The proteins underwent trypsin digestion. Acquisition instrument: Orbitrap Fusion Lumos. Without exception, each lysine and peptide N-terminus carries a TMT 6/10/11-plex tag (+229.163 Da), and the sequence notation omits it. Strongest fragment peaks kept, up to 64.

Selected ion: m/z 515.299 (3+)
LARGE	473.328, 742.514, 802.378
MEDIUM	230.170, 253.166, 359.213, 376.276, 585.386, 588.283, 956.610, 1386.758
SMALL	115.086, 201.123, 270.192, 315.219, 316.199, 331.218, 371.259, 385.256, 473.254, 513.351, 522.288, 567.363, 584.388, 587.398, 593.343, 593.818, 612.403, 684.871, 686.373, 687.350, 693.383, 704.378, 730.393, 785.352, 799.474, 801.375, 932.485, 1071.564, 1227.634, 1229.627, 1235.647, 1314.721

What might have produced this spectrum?
#1 ENDVDLRPK (confident, 99%)

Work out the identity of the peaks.
| m/z | ion |
|---|---|
| 376.276 | y1 |
| 473.328 | y2 |
| 315.219 | y3 2+ |
| 742.514 | y4 |
| 956.610 | y6 |
| 593.343 | y8 2+ |
| 359.213 | b1 |
| 473.254 | b2 |
| 588.283 | b3 |
| 687.350 | b4 |
| 802.378 | b5 |
| 1071.564 | b7 |
| 612.403 | y3-NH3 |
| 785.352 | b5-NH3 |
| 331.218 | a1 |
| 270.192 | internal-LR |
| 230.170 | cleaved tag |

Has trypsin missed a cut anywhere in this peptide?
Zero missed sites.

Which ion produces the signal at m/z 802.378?
At m/z 802.378 the ion is b5, which denotes the first 5 residues (ENDVD), charge 1+.

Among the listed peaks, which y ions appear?
y1, y2, y3, y4, y6 and y8.

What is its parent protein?
Chloride channel CLIC-like protein 1 (CLCC1, A0A8I3MTH7), residues 497 to 505.